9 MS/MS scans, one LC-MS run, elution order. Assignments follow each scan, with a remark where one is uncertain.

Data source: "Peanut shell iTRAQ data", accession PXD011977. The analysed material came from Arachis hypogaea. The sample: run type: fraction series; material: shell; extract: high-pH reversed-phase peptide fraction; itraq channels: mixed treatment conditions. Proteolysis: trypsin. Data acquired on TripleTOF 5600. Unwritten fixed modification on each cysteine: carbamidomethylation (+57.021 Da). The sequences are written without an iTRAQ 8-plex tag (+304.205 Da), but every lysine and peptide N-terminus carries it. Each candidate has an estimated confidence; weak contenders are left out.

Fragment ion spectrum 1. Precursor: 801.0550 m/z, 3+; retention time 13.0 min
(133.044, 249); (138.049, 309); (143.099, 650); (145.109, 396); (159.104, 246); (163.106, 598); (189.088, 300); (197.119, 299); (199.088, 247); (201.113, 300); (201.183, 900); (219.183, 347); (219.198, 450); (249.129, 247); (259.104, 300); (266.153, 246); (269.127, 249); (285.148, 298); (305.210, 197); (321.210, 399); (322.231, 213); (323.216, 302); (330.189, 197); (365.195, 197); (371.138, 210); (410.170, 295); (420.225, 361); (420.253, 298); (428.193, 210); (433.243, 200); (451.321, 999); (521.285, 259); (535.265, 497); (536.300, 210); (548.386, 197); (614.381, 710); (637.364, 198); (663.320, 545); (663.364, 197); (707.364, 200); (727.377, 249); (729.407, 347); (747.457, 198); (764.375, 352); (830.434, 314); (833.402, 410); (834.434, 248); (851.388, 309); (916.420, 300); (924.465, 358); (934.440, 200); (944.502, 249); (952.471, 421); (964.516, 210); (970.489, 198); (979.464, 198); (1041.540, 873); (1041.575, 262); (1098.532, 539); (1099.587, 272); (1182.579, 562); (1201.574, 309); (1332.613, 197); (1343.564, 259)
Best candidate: DDQTSTFTCPGGTN[+0.9840]YK (confidence 99%)
PTMs: deamidation on N14
Monoisotopic mass: 2400.1365 Da
Cleavages seen: 11 of 15
Organism: Arachis hypogaea
Observed mass: 2400.143 Da
Peaks accounted for: y1+ (451.321), y2+ (614.381), y3+ (729.407), y6+ (944.502), y7+ (1041.540), y7++ (521.285), y8+ (1201.574), b2+ (535.265), b3+ (663.320), b4+ (764.375), b5+ (851.388), b6+ (952.471), b5-H2O+ (833.402), b6-H2O+ (934.440), b8-H2O+ (1182.579), b9-NH3+ (1343.564), immonium C(cam) (133.044), whole tag (305.210)

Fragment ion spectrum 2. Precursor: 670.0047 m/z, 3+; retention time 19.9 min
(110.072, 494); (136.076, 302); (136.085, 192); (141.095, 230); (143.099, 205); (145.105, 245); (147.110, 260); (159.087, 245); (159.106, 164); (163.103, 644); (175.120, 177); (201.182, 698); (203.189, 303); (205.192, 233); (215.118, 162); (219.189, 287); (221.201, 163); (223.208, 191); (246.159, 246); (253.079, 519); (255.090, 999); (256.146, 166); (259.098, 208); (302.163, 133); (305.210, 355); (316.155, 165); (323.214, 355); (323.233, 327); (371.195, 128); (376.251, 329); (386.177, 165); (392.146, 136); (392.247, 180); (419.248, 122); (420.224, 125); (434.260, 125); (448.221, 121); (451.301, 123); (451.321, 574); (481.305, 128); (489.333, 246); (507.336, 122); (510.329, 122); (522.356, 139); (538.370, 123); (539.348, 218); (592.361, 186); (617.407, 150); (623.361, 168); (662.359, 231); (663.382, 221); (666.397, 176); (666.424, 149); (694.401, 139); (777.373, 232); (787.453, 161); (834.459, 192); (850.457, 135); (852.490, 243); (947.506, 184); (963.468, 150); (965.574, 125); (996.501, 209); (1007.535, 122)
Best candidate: AIQESPDWN[+0.9840]TLSDAR (confidence 70%)
Observed mass: 2006.992 Da
Peaks accounted for: y1+ (175.120), y2+ (246.159), y4+ (448.221), y6+ (662.359), y7+ (777.373), y8+ (963.468), b1+ (376.251), b2+ (489.333), b3+ (617.407)

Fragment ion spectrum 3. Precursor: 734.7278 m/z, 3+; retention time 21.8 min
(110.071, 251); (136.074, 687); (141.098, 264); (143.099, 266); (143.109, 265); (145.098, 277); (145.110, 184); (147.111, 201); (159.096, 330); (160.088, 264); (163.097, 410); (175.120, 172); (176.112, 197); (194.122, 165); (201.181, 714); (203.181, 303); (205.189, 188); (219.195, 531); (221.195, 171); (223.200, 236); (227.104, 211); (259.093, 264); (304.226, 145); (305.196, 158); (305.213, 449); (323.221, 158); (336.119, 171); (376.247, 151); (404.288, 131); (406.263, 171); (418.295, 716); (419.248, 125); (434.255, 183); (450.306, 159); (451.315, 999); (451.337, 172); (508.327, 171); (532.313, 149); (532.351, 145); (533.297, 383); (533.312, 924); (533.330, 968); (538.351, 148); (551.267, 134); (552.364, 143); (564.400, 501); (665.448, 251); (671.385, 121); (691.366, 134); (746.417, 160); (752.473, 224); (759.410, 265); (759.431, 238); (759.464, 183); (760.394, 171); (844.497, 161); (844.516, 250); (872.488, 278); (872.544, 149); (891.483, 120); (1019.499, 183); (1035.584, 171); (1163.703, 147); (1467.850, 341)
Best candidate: LDPEIYGDQNSTIK with an M+1 precursor (confidence 40%); else LDPEIYGDQN[+0.9840]STIK (confidence 40%); else LDPEIYGDQ[+0.9840]NSTIK (confidence 10%)
Observed mass: 2201.162 Da (M+1 peak)
Peaks accounted for for the leading candidate: y1+ (451.315), y2+ (564.400), y3+ (665.448), y4+ (752.473), b1+ (418.295), b2+ (533.330), b4+ (759.410), b5+ (872.488), b6+ (1035.584), internal-YGD (336.119), immonium Y (136.074), whole tag (305.213)

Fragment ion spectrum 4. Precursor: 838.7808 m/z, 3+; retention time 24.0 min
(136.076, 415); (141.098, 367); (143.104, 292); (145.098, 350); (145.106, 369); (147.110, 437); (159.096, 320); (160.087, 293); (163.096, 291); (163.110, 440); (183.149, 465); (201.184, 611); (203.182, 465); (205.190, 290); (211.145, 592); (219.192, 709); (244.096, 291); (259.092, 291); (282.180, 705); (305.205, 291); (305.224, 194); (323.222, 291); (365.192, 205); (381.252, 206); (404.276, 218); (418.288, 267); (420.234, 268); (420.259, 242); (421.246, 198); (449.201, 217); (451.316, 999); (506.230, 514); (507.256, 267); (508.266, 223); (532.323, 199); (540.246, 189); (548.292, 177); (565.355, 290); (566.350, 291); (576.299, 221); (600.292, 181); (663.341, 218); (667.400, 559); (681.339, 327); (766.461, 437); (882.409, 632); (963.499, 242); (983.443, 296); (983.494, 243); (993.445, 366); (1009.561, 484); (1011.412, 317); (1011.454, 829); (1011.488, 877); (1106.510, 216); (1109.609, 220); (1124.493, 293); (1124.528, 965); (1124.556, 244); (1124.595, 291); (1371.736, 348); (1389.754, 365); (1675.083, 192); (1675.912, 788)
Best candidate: DSSSSNEIPLAVNEVTDK with an M+1 precursor (confidence 95%); else DSSSSNEIPLAVN[+0.9840]EVTDK (confidence 5%)
A deamidated peptide is hard to tell from a heavier isotope of the unmodified one.
PTMs: only the fixed ones
Monoisotopic mass: 2512.3118 Da
Cleavages seen: 10 of 17
Observed mass: 2513.321 Da (M+1 peak)
Peaks accounted for for the leading candidate: y1+ (451.316), y2+ (566.350), y3+ (667.400), y4+ (766.461), y6+ (1009.561), b1+ (420.234), b4+ (681.339), b6+ (882.409), b7+ (1011.454), b8+ (1124.528), b3-H2O+ (576.299), b7-H2O+ (993.445), b8-H2O+ (1106.510), internal-PLA (282.180), internal-PLAV (381.252)

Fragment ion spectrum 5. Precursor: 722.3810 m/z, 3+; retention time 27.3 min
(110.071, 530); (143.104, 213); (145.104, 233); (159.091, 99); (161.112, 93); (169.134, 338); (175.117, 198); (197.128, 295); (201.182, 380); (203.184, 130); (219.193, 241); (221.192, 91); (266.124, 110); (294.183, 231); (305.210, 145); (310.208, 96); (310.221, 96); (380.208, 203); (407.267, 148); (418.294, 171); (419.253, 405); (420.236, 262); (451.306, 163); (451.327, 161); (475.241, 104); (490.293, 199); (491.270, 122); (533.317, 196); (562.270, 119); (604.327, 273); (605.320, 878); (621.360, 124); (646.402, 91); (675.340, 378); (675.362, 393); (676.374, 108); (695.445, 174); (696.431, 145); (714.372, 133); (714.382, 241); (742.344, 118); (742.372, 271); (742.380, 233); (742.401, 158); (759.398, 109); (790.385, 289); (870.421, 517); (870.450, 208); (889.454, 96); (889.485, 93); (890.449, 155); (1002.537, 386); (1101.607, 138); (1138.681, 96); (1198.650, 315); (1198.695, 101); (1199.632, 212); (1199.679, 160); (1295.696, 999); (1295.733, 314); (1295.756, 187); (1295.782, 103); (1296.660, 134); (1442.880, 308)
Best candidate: NAN[+0.9840]HQPPVLVDLSWNR (confidence 85%); else N[+0.9840]ANHQPPVLVDLSWNR (confidence 15%)
These differ only in where the modification sits.
PTMs: deamidation on N3
Monoisotopic mass: 2164.1332 Da
Cleavages seen: 13 of 15
Observed mass: 2164.121 Da
Peaks accounted for for the leading candidate: y1+ (175.117), y3+ (475.241), y4+ (562.270), y5+ (675.362), y6+ (790.385), y7+ (889.454), y8+ (1002.537), y9+ (1101.607), y10+ (1198.650), b1+ (419.253), b2+ (490.293), b3+ (605.320), b4+ (742.380), a4+ (714.382), internal-PPV (294.183), internal-PPVL (407.267), internal-PPVLVD (621.360), immonium H (110.071), immonium W (159.091), whole tag (305.210)

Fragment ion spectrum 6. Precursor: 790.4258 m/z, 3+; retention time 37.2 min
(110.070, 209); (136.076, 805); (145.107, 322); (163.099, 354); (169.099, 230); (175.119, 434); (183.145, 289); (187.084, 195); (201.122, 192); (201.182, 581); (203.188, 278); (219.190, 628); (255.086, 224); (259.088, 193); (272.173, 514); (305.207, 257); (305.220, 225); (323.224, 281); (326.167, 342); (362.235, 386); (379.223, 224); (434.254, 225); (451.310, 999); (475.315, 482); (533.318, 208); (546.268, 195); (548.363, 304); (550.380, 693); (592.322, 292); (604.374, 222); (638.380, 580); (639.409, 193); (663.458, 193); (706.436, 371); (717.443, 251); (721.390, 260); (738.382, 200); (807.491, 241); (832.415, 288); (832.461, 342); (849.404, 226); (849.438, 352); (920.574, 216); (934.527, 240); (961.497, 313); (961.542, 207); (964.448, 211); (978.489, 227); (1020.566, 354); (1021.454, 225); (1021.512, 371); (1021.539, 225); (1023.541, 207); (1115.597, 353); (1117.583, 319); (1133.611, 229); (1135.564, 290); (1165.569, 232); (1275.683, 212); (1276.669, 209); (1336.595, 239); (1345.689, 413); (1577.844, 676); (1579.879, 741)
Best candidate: ESAEQN[+0.9840]GLSDIEQLVK (confidence 98%)
PTMs: deamidation on N6
Monoisotopic mass: 2368.2583 Da
Cleavages seen: 10 of 15
Observed mass: 2368.256 Da
Peaks accounted for: y1+ (451.310), y2+ (550.380), y3+ (663.458), y5+ (920.574), b1+ (434.254), b3+ (592.322), b5+ (849.438), b6+ (964.448), b7+ (1021.454), b10+ (1336.595), b5-NH3+ (832.415)

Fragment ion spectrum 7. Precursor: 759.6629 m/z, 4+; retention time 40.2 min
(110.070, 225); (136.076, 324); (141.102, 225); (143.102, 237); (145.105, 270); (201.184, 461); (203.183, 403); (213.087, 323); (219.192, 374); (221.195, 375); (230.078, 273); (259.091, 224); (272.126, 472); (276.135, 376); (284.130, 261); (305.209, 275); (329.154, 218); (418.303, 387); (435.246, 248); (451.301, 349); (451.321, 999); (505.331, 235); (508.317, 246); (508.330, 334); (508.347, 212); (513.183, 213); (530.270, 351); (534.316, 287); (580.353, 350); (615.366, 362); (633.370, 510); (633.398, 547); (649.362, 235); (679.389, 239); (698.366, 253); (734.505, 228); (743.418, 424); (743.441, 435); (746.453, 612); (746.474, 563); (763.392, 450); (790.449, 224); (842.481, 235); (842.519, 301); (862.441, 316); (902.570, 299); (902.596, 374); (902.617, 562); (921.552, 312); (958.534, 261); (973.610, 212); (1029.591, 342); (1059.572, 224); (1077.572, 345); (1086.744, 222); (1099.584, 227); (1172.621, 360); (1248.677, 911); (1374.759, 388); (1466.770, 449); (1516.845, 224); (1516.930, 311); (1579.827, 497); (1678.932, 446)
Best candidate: LSQLPDANNVVIAFPDDGAWKR with an M+1 precursor (confidence 40%); else LSQLPDAN[+0.9840]NVVIAFPDDGAWKR (confidence 30%); else LSQLPDANN[+0.9840]VVIAFPDDGAWKR (confidence 20%)
Organism: Arachis hypogaea
Observed mass: 3034.622 Da (M+1 peak)
Peaks accounted for for the leading candidate: y5+ (921.552), y8+ (1248.677), y9++ (698.366), y10+ (1466.770), y11+ (1579.827), y12+ (1678.932), b1+ (418.303), b2+ (505.331), b3+ (633.398), b4+ (746.474), b6+ (958.534), b7+ (1029.591), b3-H2O+ (615.366)

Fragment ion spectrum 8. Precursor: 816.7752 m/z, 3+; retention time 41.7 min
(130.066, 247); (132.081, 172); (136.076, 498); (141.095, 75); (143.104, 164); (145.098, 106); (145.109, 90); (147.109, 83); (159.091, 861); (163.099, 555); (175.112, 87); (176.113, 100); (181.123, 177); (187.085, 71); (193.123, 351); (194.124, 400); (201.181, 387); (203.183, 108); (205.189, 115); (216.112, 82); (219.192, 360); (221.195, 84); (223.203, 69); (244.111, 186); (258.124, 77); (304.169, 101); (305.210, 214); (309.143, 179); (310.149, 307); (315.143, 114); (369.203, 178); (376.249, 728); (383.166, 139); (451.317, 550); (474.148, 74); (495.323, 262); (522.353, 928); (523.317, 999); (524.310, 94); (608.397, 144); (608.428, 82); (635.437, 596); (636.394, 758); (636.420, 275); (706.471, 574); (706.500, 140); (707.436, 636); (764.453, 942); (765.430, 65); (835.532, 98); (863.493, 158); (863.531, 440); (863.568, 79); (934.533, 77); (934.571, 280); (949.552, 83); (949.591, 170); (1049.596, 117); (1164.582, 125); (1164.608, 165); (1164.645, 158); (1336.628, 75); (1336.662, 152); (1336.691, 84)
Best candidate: AFIAGVADDN[+0.9840]GYGWAIAK (confidence 95%)
PTMs: deamidation on N10
Monoisotopic mass: 2447.2946 Da
Cleavages seen: 15 of 17
Observed mass: 2447.304 Da
Peaks accounted for: y1+ (451.317), y2+ (522.353), y3+ (635.437), y4+ (706.471), y6+ (949.591), b1+ (376.249), b2+ (523.317), b3+ (636.394), b4+ (707.436), b5+ (764.453), b6+ (863.531), b7+ (934.571), b8+ (1049.596), b9+ (1164.608), b11+ (1336.662), a2+ (495.323), a3+ (608.397), a6+ (835.532), internal-WA (258.124), internal-GWA (315.143), immonium Y (136.076), immonium W (159.091), whole tag (305.210)

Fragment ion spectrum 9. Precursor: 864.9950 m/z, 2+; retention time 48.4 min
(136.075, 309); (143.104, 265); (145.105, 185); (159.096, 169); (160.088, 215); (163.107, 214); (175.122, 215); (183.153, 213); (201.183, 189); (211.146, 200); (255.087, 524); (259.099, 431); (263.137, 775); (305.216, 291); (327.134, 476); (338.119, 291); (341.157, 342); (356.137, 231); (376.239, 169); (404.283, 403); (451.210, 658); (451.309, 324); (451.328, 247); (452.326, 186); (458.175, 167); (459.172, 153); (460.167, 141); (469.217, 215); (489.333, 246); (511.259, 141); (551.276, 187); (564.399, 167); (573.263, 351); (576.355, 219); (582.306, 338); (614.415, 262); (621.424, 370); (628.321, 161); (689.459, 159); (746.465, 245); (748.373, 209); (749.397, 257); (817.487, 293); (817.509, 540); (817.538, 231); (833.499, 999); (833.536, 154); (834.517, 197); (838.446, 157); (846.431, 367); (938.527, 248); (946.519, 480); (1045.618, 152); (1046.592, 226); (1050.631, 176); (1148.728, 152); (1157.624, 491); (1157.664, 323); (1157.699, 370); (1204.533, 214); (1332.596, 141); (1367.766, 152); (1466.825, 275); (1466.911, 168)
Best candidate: AISIGAPNEPIVPF (confidence 99%)
PTMs: only the fixed ones
Monoisotopic mass: 1727.9765 Da
Cleavages seen: 8 of 13
Observed mass: 1727.975 Da
Peaks accounted for: y2+ (263.137), b2+ (489.333), b3+ (576.355), b4+ (689.459), b5+ (746.465), b6+ (817.509), b9+ (1157.664), b11+ (1367.766), b12+ (1466.825)